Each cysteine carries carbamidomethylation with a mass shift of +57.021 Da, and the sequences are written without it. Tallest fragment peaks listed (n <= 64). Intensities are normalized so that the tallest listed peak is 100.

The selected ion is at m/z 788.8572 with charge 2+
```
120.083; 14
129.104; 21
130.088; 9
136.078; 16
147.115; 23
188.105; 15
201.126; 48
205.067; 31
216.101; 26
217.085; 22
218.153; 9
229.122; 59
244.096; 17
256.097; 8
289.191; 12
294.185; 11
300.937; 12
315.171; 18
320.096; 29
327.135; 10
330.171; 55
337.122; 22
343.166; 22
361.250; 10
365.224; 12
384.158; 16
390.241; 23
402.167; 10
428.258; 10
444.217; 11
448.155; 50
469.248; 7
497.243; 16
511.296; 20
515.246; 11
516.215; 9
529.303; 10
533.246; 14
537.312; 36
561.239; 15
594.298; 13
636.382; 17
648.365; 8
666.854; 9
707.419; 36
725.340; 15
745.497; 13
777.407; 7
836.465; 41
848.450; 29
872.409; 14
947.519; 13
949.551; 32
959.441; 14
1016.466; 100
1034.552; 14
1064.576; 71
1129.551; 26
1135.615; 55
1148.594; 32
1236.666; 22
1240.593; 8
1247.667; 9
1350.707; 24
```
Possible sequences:
1. M[Oxidation]GDQIGSFMNDAFK (confidence 0.99)
PTMs: oxidation on M1 | Precursor mass error: +19.1 ppm | Explained intensity: 33% | Bond coverage: 11 of 13 | Precursor neutral mass: 1575.700 Da
Assignments:
```
120.083; 14 (immonium F)
129.104; 21 (y1-H2O)
130.088; 9 (y1-NH3)
136.078; 16 (unassigned)
147.115; 23 (y1)
188.105; 15 (unassigned)
201.126; 48 (unassigned)
205.067; 31 (b2)
216.101; 26 (unassigned)
217.085; 22 (unassigned)
218.153; 9 (unassigned)
229.122; 59 (unassigned)
244.096; 17 (unassigned)
256.097; 8 (b3-CH4SO)
289.191; 12 (unassigned)
294.185; 11 (y2)
300.937; 12 (unassigned)
315.171; 18 (unassigned)
320.096; 29 (b3)
327.135; 10 (unassigned)
330.171; 55 (unassigned)
337.122; 22 (unassigned)
343.166; 22 (unassigned)
361.250; 10 (unassigned)
365.224; 12 (y3)
384.158; 16 (b4-CH4SO)
390.241; 23 (unassigned)
402.167; 10 (unassigned)
428.258; 10 (unassigned)
444.217; 11 (unassigned)
448.155; 50 (b4)
469.248; 7 (unassigned)
497.243; 16 (b5-CH4SO)
511.296; 20 (unassigned)
515.246; 11 (unassigned)
516.215; 9 (unassigned)
529.303; 10 (unassigned)
533.246; 14 (a5)
537.312; 36 (unassigned)
561.239; 15 (b5)
594.298; 13 (y5)
636.382; 17 (unassigned)
648.365; 8 (unassigned)
666.854; 9 (unassigned)
707.419; 36 (unassigned)
725.340; 15 (y6)
745.497; 13 (unassigned)
777.407; 7 (unassigned)
836.465; 41 (unassigned)
848.450; 29 (unassigned)
872.409; 14 (y7)
947.519; 13 (unassigned)
949.551; 32 (unassigned)
959.441; 14 (y8)
1016.466; 100 (y9)
1034.552; 14 (unassigned)
1064.576; 71 (unassigned)
1129.551; 26 (y10)
1135.615; 55 (unassigned)
1148.594; 32 (unassigned)
1236.666; 22 (unassigned)
1240.593; 8 (y11-NH3)
1247.667; 9 (unassigned)
1350.707; 24 (unassigned)
```
Probable co-eluting peptide: TDLVNSVAEATELSK (2+, m/z 788.92): b2 (217.085), b3 (330.171), y6 (648.365), y7 (777.407), y8 (848.450), y9 (947.519), y10 (1034.552), y11 (1148.594), y12 (1247.667)

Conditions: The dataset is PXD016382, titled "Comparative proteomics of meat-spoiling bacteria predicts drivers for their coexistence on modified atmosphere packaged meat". Sample details: material: bacterial cells; medium: meat simulation medium; time: exponential growth phase. Proteins were proteolysed with trypsin. Instrument: Q Exactive HF-X; fragmentation: HCD.